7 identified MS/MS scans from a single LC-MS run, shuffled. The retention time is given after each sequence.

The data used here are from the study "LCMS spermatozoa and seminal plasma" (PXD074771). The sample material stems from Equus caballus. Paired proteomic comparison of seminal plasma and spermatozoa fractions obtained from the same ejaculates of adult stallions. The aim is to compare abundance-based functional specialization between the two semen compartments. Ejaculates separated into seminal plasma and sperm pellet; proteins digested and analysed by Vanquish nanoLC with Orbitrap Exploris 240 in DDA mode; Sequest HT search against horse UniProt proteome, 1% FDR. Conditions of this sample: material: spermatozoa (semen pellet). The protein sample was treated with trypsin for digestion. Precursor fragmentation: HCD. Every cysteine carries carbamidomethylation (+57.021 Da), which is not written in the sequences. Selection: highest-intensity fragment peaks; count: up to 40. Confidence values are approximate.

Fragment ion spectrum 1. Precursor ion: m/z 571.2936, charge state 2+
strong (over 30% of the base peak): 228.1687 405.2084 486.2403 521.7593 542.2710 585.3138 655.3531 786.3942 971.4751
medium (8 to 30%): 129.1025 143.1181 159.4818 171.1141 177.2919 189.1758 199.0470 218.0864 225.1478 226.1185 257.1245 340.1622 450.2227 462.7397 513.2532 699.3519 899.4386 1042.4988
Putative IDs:
  VAGQMLHGGGSK 0.99
Identified fragments: 129.1025 = y1-H2O; 143.1181 = a2; 171.1141 = b2; 257.1245 = int(AGQ); 405.2084 = y5; 486.2403 = y10++; 521.7593 = y11++; 542.2710 = y6; 655.3531 = y7; 786.3942 = y8; 971.4751 = y10
tR = 10.9 min

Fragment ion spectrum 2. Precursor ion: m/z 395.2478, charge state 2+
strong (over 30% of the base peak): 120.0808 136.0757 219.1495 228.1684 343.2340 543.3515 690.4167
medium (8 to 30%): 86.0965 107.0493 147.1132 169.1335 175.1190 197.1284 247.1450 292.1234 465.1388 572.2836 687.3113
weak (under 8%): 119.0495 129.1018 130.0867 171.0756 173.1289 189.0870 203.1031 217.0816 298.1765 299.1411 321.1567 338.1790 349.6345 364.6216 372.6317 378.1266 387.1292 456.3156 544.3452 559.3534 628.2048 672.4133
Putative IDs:
  VFSIPVK 0.99
Identified fragments: 86.0965 = immonium L/I; 120.0808 = immonium F; 129.1018 = y1-H2O; 130.0867 = y1-NH3; 147.1132 = y1; 169.1335 = int(PV-CO); 197.1284 = int(PV); 219.1495 = a2; 247.1450 = b2; 298.1765 = int(SIP); 343.2340 = y3; 456.3156 = y4; 543.3515 = y5; 672.4133 = y6-H2O; 690.4167 = y6
tR = 30.6 min

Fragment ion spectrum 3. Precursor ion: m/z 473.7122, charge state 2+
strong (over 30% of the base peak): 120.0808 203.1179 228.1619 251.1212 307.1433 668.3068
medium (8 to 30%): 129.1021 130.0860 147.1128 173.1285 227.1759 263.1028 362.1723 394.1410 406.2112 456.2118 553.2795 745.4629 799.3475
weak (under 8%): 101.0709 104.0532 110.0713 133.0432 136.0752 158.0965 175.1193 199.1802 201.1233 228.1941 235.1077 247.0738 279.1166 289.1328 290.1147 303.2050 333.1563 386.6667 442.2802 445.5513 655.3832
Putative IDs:
  FMDFVCK 0.99
Identified fragments: 104.0532 = immonium M; 120.0808 = immonium F; 129.1021 = y1-H2O; 130.0860 = y1-NH3; 133.0432 = immonium C(cam); 147.1128 = y1; 235.1077 = int(DF-CO); 247.0738 = int(MD); 251.1212 = a2; 263.1028 = int(DF); 279.1166 = b2; 289.1328 = y2-H2O; 290.1147 = y2-NH3; 307.1433 = y2; 362.1723 = int(DFV); 394.1410 = b3; 406.2112 = y3; 553.2795 = y4; 668.3068 = y5; 799.3475 = y6
tR = 33.4 min

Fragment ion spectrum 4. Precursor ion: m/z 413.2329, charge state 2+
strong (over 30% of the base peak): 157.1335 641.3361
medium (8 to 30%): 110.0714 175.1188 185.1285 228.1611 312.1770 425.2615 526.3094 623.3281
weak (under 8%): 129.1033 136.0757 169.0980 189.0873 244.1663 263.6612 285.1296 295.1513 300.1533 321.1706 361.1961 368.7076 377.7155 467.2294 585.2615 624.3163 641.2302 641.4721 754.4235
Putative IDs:
  AIDTLHR 0.99
Identified fragments: 110.0714 = immonium H; 157.1335 = a2; 175.1188 = y1; 185.1285 = b2; 263.6612 = y4++; 295.1513 = y2-NH3; 300.1533 = b3; 312.1770 = y2; 321.1706 = y5++; 368.7076 = y6-H2O++; 377.7155 = y6++; 425.2615 = y3; 526.3094 = y4; 623.3281 = y5-H2O; 624.3163 = y5-NH3; 641.3361 = y5; 754.4235 = y6
tR = 12.7 min

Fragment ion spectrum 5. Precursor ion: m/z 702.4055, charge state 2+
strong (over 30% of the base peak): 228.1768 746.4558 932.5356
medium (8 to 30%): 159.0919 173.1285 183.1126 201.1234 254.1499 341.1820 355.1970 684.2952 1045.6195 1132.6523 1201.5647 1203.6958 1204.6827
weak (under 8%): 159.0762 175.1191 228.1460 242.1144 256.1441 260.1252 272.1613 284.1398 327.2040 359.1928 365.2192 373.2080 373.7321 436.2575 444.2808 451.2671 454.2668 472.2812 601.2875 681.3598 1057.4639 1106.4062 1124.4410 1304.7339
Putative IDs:
  VTASLWPVVYLR 0.99
Identified fragments: 159.0762 = int(AS); 159.0919 = immonium W; 173.1285 = a2; 175.1191 = y1; 183.1126 = b2-H2O; 201.1234 = b2; 242.1144 = int(TAS-H2O); 254.1499 = b3-H2O; 256.1441 = int(WP-CO); 260.1252 = int(TAS); 272.1613 = b3; 284.1398 = int(WP); 341.1820 = b4-H2O; 359.1928 = b4; 365.2192 = y6-NH3++; 373.2080 = int(TASL); 373.7321 = y6++; 444.2808 = a5; 451.2671 = y3; 454.2668 = b5-H2O; 472.2812 = b5; 746.4558 = y6; 932.5356 = y7; 1045.6195 = y8; 1132.6523 = y9; 1203.6958 = y10; 1304.7339 = y11
tR = 44.0 min

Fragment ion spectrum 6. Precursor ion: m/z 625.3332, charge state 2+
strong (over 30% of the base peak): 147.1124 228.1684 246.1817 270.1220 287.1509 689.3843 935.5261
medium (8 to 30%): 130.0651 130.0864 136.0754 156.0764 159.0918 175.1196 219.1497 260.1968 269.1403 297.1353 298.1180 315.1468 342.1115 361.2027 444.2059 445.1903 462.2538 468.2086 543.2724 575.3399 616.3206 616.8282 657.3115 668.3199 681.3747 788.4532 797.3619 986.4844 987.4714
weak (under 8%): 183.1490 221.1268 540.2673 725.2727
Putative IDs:
  QWFVNLTDVK 0.99
Identified fragments: 130.0864 = y1-NH3; 147.1124 = y1; 159.0918 = immonium W; 246.1817 = y2; 287.1509 = a2; 297.1353 = b2-H2O; 298.1180 = b2-NH3; 315.1468 = b2; 361.2027 = y3; 444.2059 = b3-H2O; 445.1903 = b3-NH3; 462.2538 = y4; 543.2724 = b4-H2O; 575.3399 = y5; 616.3206 = precursor-H2O++; 616.8282 = precursor-NH3++; 657.3115 = b5-H2O; 689.3843 = y6; 788.4532 = y7; 935.5261 = y8; 986.4844 = b8-H2O; 987.4714 = b8-NH3
tR = 40.3 min

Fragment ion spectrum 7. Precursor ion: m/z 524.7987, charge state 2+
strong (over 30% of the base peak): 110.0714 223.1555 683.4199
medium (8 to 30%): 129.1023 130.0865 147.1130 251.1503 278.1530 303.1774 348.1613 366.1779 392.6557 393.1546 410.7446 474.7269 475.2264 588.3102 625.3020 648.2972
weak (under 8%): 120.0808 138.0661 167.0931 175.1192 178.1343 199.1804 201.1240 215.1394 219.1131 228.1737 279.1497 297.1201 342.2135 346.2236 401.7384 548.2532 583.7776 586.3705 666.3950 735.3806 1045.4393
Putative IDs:
  DIHPLLGQR 0.99
Identified fragments: 110.0714 = immonium H; 175.1192 = y1; 201.1240 = a2; 223.1555 = int(IH-CO); 251.1503 = int(IH); 303.1774 = y2; 342.2135 = y6++; 366.1779 = b3; 410.7446 = y7++; 586.3705 = y5; 666.3950 = y6-NH3; 683.4199 = y6
tR = 23.8 min